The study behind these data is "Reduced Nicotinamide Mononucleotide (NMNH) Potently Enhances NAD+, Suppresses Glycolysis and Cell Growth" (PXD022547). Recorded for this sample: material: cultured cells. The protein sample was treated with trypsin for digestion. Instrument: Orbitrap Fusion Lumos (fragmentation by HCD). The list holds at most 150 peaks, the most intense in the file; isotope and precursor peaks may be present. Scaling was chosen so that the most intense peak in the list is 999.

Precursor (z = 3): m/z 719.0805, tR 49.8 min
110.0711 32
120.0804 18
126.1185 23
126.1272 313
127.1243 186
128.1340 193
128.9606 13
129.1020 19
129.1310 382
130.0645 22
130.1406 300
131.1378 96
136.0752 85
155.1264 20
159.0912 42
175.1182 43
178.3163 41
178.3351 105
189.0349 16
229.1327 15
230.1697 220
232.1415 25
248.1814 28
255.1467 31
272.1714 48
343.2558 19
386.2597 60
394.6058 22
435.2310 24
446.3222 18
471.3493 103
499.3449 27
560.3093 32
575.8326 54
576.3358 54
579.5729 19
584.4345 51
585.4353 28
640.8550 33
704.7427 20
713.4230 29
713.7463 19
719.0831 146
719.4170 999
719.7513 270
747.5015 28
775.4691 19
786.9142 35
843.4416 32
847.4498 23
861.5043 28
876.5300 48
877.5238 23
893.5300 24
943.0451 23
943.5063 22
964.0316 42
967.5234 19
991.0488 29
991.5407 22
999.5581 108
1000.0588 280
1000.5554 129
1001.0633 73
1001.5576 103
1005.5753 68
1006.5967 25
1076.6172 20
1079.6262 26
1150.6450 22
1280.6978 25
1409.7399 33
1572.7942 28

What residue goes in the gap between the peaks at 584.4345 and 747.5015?
The distance between the peaks is 163.0670, which fits the residue mass of tyrosine (Y), 163.0633.

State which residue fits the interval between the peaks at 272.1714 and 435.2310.
Observed difference: 163.0596. Matching residue: tyrosine (Y). Residue mass: 163.0633.

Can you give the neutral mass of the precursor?
2154.220 Da; that is (m/z − 1.00728) times 3.

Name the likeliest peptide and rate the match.
* LK[+229.1629]IYEEAWTK[+229.1629]YPR | confident

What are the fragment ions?
126.1185 reporter ion; 126.1272 reporter ion; 127.1243 reporter ion; 128.1340 reporter ion; 129.1310 reporter ion; 130.1406 reporter ion; 131.1378 reporter ion; 136.0752 imm Y; 159.0912 imm W; 175.1182 y1; 230.1697 cleaved tag; 255.1467 y2-NH3; 272.1714 y2; 435.2310 y3; 471.3493 b2; 575.8326 y7++; 576.3358 y7++ isotope; 584.4345 b3; 585.4353 b3 isotope; 719.0831 precursor+++; 747.5015 b4; 775.4691 y4-NH3; 876.5300 b5; 893.5300 y5; 991.0488 b12++; 1005.5753 b6; 1076.6172 b7; 1079.6262 y6; 1150.6450 y7